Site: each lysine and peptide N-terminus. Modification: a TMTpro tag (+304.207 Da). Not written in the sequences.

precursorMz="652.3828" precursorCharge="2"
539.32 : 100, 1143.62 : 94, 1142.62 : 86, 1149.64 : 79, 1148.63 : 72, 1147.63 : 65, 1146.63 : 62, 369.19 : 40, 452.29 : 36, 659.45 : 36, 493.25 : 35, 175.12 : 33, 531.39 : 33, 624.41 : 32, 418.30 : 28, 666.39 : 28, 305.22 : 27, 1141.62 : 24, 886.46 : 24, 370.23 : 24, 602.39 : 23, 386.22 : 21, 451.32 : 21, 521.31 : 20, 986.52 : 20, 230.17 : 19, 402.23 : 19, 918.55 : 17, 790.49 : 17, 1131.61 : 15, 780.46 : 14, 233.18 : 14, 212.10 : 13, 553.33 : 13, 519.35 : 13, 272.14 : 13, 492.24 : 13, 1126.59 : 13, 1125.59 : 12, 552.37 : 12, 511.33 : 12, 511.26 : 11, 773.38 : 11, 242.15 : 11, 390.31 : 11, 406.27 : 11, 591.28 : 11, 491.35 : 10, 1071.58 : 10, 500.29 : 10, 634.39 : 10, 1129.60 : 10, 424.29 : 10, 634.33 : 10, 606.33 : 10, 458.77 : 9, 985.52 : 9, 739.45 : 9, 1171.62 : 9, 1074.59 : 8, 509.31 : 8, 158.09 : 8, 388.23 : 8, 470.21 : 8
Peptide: LIQMQPNR
Chance of being right: 99%
Elemental formula: C50[13C]7H99N15[15N]2O15S | Calculated monoisotopic mass: 1302.7403 Da | From protein: Testis-expressed protein 10 (Tex10, Q3URQ0) | Protein positions: 488-495 | Species: Mus musculus | Order taken from the database: P6-N7
Fragment assignments:
539.32 : 100 none, 1143.62 : 94 none, 1142.62 : 86 none, 1149.64 : 79 none, 1148.63 : 72 none, 1147.63 : 65 none, 1146.63 : 62 none, 369.19 : 40 y3-NH3, 452.29 : 36 none, 659.45 : 36 b3, 493.25 : 35 none, 175.12 : 33 y1, 531.39 : 33 b2, 624.41 : 32 none, 418.30 : 28 b1, 666.39 : 28 none, 305.22 : 27 intact tag, 1141.62 : 24 none, 886.46 : 24 y7, 370.23 : 24 none, 602.39 : 23 none, 386.22 : 21 y3, 451.32 : 21 none, 521.31 : 20 none, 986.52 : 20 none, 230.17 : 19 none, 402.23 : 19 none, 918.55 : 17 b5, 790.49 : 17 b4, 1131.61 : 15 none, 780.46 : 14 none, 233.18 : 14 none, 212.10 : 13 none, 553.33 : 13 none, 519.35 : 13 none, 272.14 : 13 y2-NH3, 492.24 : 13 none, 1126.59 : 13 none, 1125.59 : 12 none, 552.37 : 12 none, 511.33 : 12 none, 511.26 : 11 none, 773.38 : 11 y6, 242.15 : 11 none, 390.31 : 11 a1, 406.27 : 11 none, 591.28 : 11 none, 491.35 : 10 none, 1071.58 : 10 none, 500.29 : 10 none, 634.39 : 10 none, 1129.60 : 10 none, 424.29 : 10 none, 634.33 : 10 none, 606.33 : 10 none, 458.77 : 9 none, 985.52 : 9 none, 739.45 : 9 none, 1171.62 : 9 none, 1074.59 : 8 none, 509.31 : 8 none, 158.09 : 8 y1-NH3, 388.23 : 8 none, 470.21 : 8 none

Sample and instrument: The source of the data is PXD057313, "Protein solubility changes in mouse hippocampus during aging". Sample from Mus musculus. The study examines how protein solubility changes in the mouse hippocampus during aging, profiling soluble and insoluble protein fractions. Samples from different ages and fractions were labelled with 18-plex TMT, pooled, and fractionated by basic pH reverse phase chromatography, so each run holds all conditions. Conditions of this sample: run type: fraction series; material: hippocampus; fraction: 7. Enzyme used for proteolysis: trypsin. Note that the data were acquired on Orbitrap Exploris 480 with HCD fragmentation.